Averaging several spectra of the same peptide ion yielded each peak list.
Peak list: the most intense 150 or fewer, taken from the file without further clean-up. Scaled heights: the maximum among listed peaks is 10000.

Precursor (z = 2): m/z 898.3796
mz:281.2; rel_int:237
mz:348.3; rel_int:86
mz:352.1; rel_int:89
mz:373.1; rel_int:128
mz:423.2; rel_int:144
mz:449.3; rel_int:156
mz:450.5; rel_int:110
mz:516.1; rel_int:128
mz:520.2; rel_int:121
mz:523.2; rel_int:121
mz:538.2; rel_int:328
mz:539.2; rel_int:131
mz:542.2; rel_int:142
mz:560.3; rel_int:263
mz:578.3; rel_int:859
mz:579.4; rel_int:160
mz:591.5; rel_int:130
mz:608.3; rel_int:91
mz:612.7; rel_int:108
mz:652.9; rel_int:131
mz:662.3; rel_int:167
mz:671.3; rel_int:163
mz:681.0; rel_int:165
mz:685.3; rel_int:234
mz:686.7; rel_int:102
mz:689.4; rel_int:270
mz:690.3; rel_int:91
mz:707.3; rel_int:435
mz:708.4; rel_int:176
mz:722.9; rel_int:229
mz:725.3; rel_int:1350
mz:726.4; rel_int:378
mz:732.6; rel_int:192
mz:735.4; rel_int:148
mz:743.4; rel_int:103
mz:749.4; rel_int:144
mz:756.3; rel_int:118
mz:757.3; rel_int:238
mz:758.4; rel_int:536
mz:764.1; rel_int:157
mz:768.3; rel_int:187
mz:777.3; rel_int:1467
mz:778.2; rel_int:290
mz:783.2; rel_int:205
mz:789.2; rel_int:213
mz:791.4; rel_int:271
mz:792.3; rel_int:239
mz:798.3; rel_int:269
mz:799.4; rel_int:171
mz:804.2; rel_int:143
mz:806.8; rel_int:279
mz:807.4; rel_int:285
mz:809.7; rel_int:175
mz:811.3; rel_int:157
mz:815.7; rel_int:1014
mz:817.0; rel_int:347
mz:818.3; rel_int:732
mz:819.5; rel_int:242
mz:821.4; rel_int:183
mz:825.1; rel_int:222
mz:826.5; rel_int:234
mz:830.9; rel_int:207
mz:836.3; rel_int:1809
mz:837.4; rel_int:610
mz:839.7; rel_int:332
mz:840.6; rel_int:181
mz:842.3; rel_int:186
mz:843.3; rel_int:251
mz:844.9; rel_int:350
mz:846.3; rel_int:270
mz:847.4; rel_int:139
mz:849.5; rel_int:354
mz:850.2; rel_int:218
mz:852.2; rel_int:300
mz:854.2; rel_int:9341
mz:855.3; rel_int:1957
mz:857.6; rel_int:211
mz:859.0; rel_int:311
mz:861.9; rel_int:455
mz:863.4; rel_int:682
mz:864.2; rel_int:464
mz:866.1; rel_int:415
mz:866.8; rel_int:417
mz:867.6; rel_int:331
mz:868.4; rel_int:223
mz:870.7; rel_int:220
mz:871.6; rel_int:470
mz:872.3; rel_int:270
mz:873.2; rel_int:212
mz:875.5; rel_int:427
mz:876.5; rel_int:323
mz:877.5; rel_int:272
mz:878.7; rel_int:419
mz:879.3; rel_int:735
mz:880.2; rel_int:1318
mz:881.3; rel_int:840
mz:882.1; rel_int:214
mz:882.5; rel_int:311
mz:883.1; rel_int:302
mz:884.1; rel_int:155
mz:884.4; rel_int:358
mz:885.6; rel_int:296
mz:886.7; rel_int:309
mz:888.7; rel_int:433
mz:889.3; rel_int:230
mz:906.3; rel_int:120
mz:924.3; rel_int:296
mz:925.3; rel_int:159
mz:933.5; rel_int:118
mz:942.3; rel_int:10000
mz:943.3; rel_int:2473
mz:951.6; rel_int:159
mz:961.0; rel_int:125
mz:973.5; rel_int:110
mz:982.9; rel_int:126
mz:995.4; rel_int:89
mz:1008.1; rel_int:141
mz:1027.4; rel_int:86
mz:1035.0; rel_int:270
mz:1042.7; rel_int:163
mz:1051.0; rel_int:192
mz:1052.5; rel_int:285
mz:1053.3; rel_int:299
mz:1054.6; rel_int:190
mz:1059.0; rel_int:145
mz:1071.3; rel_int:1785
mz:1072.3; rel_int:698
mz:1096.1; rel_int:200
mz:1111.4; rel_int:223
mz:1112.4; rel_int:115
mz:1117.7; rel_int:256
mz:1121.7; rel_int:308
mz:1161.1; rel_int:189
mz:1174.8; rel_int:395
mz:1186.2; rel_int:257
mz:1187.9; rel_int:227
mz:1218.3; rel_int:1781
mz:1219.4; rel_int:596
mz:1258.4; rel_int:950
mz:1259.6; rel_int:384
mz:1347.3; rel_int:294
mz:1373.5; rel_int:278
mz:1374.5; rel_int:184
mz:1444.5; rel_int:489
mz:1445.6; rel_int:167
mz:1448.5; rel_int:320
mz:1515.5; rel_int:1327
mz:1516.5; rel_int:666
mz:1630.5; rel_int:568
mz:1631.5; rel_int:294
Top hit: FVTTEFEPC[+57.0215]FDAADF, very high
Calculated mass: 1794.7447 Da; Source protein: Glycine amidinotransferase, mitochondrial (Gatm, P50442); Position in protein: 244-258; Protein's organism: Rattus norvegicus
Fragment annotation: 538.2 y5 | 685.3 y6 +F | 942.3 y8 +PC[+57.0215] | 1071.3 y9 +E | 1218.3 y10 +F | 1347.3 y11 +E | 1448.5 y12 +T | 578.3 b5 | 725.3 b6 +F | 854.2 b7 +E | 1111.4 b9 +PC[+57.0215] | 1258.4 b10 +F | 1373.5 b11 +D | 1444.5 b12 +A | 1515.5 b13 +A | 924.3 y8-18 | 1053.3 y9-18 | 560.3 b5-18 | 707.3 b6-18 | 836.3 b7-18 | 539.2 y5 M+1 | 579.4 b5 M+1 | 708.4 b6-18 M+1 | 726.4 b6 M+1 | 837.4 b7-18 M+1 | 855.3 b7 M+1 | 925.3 y8-18 M+1 | 943.3 y8 M+1 | 1072.3 y9 M+1 | 1112.4 b9 M+1 | 1219.4 y10 M+1 | 1259.6 b10 M+1 | 1374.5 b11 M+1 | 1445.6 b12 M+1 | 1516.5 b13 M+1

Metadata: The sample under study is from Rattus norvegicus. Which fragmentation method? CID. Fragment tolerance: 0.5 m/z.